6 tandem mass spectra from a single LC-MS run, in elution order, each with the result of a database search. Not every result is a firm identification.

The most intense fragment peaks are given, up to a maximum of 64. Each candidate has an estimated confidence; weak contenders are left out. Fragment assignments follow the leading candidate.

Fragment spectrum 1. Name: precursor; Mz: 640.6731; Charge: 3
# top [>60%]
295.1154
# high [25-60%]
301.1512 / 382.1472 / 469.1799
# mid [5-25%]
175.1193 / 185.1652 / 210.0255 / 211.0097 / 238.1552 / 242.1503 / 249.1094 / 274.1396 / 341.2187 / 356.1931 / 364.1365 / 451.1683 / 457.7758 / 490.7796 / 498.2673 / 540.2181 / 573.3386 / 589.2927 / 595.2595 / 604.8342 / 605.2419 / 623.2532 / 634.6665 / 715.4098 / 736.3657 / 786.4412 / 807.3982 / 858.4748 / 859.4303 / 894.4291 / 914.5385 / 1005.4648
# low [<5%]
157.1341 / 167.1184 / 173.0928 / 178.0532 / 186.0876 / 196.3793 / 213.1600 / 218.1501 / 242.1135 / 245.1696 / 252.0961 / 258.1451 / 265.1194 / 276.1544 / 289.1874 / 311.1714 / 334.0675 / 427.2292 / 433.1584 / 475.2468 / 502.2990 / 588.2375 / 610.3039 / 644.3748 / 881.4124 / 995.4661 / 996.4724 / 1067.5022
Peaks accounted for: 218.1501: y2 +AK, 289.1874: y3 +A, 502.2990: y6 +AAA, 573.3386: y7 +A, 644.3748: y8 +A, 715.4098: y9 +A, 786.4412: y10 +A, 914.5385: y11 +K, 457.7758: y11²⁺, 1005.4648: b10, 588.2375: b6-H2O, 736.3657: b16-NH3²⁺, 807.3982: b18-NH3²⁺, 634.6665: precursor-NH3³⁺
Peptide: ESAFNGAAEKKAAAAAAAAAK selected as M+1 (90%)
Protein's organism: Chlamydomonas reinhardtii | Neutral mass: 1918.997 Da (M+1 peak)

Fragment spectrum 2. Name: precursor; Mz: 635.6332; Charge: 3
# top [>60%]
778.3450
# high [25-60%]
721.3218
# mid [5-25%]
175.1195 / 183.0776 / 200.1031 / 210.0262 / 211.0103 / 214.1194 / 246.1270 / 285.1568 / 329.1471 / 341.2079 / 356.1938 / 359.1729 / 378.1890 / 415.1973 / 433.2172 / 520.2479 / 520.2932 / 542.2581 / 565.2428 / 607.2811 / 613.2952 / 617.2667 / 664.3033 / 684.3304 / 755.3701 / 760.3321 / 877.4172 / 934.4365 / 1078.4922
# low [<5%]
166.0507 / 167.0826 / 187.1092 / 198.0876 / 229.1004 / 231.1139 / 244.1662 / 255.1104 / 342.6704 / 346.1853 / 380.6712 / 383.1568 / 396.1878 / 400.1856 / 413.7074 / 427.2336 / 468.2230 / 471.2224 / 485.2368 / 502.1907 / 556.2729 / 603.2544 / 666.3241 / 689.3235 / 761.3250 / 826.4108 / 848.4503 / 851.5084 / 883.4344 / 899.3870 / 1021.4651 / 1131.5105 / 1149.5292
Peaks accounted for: 175.1195: y1 +R, 346.1853: y4 +GGG, 433.2172: y5 +S, 520.2479: y6 +S, 607.2811: y7 +S, 664.3033: y8 +G, 721.3218: y9 +G, 778.3450: y10 +G, 877.4172: y11 +V, 934.4365: y12 +G, 1021.4651: y13 +S, 1078.4922: y14 +G, 1149.5292: y15 +A, 200.1031: b2 +AQ, 329.1471: b3 +E, 400.1856: b4 +A, 471.2224: b5 +A, 542.2581: b6 +A, 613.2952: b7 +A, 684.3304: b8 +A, 755.3701: b9 +A, 826.4108: b10 +A, 883.4344: b11 +G, 760.3321: y10-H2O, 761.3250: y10-NH3, 380.6712: y10-H2O²⁺, 1131.5105: y15-H2O, 183.0776: b2-NH3, 383.1568: b4-NH3, 666.3241: b8-H2O, 214.1194: internal AAA, 285.1568: internal AAAA
Peptide: AQEAAAAAAAGSGVGGGSSSGGGR selected as M+1 (99%)
Protein's organism: Chlamydomonas reinhardtii | Neutral mass: 1903.878 Da (M+1 peak)

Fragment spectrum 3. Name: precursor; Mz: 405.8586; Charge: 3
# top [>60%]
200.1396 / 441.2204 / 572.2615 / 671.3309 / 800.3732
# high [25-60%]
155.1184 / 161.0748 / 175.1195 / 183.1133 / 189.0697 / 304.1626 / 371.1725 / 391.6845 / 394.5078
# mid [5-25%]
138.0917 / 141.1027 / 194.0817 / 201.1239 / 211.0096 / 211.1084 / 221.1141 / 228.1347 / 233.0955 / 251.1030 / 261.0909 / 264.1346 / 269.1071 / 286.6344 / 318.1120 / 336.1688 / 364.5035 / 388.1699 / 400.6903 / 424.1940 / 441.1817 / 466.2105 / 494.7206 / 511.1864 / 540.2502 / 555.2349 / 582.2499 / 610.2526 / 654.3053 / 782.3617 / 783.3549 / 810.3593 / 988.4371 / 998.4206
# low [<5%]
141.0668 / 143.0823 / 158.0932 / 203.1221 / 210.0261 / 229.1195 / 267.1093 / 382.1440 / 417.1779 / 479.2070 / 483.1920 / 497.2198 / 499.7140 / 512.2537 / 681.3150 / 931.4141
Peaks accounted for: 175.1195: y1 +R, 304.1626: y2 +E, 441.2204: y3 +H, 221.1141: y3²⁺, 572.2615: y4 +M, 286.6344: y4²⁺, 671.3309: y5 +V, 336.1688: y5²⁺, 800.3732: y6 +E, 400.6903: y6²⁺, 931.4141: y7 +M, 466.2105: y7²⁺, 988.4371: y8 +G, 494.7206: y8²⁺, 228.1347: b2 +NL, 158.0932: y1-NH3, 424.1940: y3-NH3, 555.2349: y4-NH3, 654.3053: y5-NH3, 782.3617: y6-H2O, 391.6845: y6-H2O²⁺, 211.1084: b2-NH3, 200.1396: a2, 161.0748: internal GM-CO, 189.0697: internal GM, 201.1239: internal EV-CO, 229.1195: internal EV, 233.0955: internal ME-CO, 261.0909: internal ME, 267.1093: internal HE, 269.1071: internal MH, 318.1120: internal GME, 417.1779: internal GMEV, 497.2198: internal EVMH
Peptide: NLGMEVMHER (99%)
Protein's organism: Chlamydomonas reinhardtii | Neutral mass: 1214.554 Da

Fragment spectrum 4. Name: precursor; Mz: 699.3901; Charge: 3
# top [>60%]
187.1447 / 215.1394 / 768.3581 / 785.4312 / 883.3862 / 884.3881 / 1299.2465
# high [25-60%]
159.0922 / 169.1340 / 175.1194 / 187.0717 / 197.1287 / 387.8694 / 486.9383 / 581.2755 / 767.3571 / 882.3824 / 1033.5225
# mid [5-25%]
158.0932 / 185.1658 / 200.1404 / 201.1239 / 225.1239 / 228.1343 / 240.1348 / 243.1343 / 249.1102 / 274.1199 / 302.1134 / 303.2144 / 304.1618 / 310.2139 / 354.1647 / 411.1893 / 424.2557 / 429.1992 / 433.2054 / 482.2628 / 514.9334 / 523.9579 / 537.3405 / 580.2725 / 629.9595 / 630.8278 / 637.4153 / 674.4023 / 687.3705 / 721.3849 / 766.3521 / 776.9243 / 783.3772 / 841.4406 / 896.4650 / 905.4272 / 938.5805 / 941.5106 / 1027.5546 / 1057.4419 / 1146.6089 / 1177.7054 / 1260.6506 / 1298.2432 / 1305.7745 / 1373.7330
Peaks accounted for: 175.1194: y1 +R, 637.4153: y5, 938.5805: y8 +STL, 1177.7054: y10 +KE[Dehydrated], 1305.7745: y11 +Q, 941.5106: y16²⁺, 215.1394: b2 +TL, 158.0932: y1-NH3, 197.1287: b2-H2O, 896.4650: b16-NH3²⁺, 187.1447: a2
Peptide: TLADYNIQKE[Dehydrated]STLHLVLR (35%)
Neutral mass: 2095.148 Da

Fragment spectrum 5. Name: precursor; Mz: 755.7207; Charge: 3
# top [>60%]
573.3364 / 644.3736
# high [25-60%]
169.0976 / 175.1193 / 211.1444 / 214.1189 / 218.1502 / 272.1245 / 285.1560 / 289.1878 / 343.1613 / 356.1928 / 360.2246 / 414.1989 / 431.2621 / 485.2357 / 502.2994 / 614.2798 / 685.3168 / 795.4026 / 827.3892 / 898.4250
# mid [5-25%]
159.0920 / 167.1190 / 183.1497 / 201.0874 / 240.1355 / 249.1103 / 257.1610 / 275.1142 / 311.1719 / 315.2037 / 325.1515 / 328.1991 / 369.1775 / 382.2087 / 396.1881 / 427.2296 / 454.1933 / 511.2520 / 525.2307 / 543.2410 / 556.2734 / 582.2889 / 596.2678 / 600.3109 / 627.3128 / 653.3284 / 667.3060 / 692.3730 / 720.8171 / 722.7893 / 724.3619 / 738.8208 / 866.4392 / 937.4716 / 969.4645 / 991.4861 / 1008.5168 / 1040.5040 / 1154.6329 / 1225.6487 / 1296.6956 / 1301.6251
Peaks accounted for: no assignments
Peptide: not identified
Neutral mass: 2264.140 Da

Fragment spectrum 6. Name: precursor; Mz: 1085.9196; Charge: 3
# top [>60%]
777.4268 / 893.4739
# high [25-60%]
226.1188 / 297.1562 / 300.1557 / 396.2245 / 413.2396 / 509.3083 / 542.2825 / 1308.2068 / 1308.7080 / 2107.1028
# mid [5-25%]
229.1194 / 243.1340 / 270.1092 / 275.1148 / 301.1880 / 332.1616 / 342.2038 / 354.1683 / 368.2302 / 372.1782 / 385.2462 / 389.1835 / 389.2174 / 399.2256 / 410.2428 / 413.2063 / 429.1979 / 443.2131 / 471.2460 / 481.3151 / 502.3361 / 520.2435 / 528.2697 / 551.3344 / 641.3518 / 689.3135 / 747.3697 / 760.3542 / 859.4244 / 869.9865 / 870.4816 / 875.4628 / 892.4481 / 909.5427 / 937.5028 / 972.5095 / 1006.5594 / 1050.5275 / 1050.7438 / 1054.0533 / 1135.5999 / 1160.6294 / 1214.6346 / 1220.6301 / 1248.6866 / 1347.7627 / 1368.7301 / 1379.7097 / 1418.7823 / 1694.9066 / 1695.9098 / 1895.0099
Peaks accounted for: 502.3361: y4, 893.4739: y7 +P[Oxidation]YD, 1006.5594: y8 +L, 1135.5999: y9 +E, 1248.6866: y10 +I, 1347.7627: y11 +V, 1418.7823: y12 +A, 1694.9066: y14 +FE, 1895.0099: y16 +TV, 2107.1028: y18 +PD, 1054.0533: y18²⁺, 1308.2068: y23²⁺, 300.1557: b3 +AVE, 413.2396: b4 +I, 542.2825: b5 +E, 641.3518: b6 +V, 937.5028: b9 +PQA, 875.4628: y7-H2O, 385.2462: a4, 297.1562: internal PQA, 342.2038: internal VEI, 354.1683: internal EIE-H2O, 372.1782: internal EIE, 396.2245: internal VPQA, 413.2063: internal PDTV, 471.2460: internal VEIE, 509.3083: internal PQAVL, 520.2435: internal P[Oxidation]YDK, 689.3135: internal PDTVFE, 747.3697: internal P[Oxidation]YDKQV, 1308.7080: y23²⁺ 13C, 1695.9098: y14 13C
Peptide: AVEIEVPQAVLPDTVFEAVIELP[Oxidation]YDKQVK (70%)
Neutral mass: 3254.737 Da

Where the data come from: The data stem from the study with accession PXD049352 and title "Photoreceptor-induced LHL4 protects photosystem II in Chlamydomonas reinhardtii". Taxon: Chlamydomonas reinhardtii. Proteins were subjected to digestion with trypsin. The mass spectrometer was Orbitrap Exploris 480.